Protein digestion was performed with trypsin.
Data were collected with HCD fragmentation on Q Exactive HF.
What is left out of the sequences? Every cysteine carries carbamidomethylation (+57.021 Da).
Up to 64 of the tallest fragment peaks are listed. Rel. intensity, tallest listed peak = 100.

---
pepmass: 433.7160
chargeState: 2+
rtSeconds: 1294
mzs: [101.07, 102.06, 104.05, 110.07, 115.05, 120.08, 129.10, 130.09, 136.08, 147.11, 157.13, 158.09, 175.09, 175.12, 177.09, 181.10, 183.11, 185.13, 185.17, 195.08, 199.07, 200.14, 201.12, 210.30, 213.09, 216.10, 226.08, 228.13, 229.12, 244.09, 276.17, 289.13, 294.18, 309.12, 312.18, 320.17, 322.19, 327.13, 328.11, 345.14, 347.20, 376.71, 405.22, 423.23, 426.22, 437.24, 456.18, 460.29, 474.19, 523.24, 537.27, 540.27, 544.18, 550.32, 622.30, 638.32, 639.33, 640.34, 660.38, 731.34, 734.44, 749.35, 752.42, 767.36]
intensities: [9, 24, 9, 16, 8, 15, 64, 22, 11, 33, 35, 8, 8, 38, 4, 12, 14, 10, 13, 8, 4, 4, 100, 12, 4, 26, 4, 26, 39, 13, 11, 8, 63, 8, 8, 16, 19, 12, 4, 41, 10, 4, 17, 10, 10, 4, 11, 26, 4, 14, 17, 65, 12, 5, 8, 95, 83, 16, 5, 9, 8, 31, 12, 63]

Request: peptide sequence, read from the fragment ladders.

For the precursor at m/z 433.7160 in charge state 2+, the neutral mass is 865.417 Da.

Reading the y ions from the C-terminus, with water plus a proton (19.018) as the start:
y1 147.11: +128.09 = K
y2 294.18: +147.07 = F
y3 423.23: +129.05 = E
y4 537.27: +114.04 = N
y5 638.32: +101.05 = T
y6 767.36: +129.04 = E
End of the y ladder to MH+: 99.06 = V

The match is VETNEFK (calculated mass 865.418 Da).

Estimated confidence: confident
Fragment ions:
m/z 147.11: y1
m/z 294.18: y2
m/z 423.23: y3
m/z 537.27: y4
m/z 638.32: y5
m/z 767.36: y6
m/z 229.12: b2
m/z 129.10: y1-H2O
m/z 130.09: y1-NH3
m/z 276.17: y2-H2O
m/z 405.22: y3-H2O
m/z 749.35: y6-H2O
m/z 201.12: a2
m/z 327.13: int ETN-H2O
m/z 345.14: int ETN
m/z 474.19: int ETNE
m/z 102.06: imm(E)
m/z 120.08: imm(F)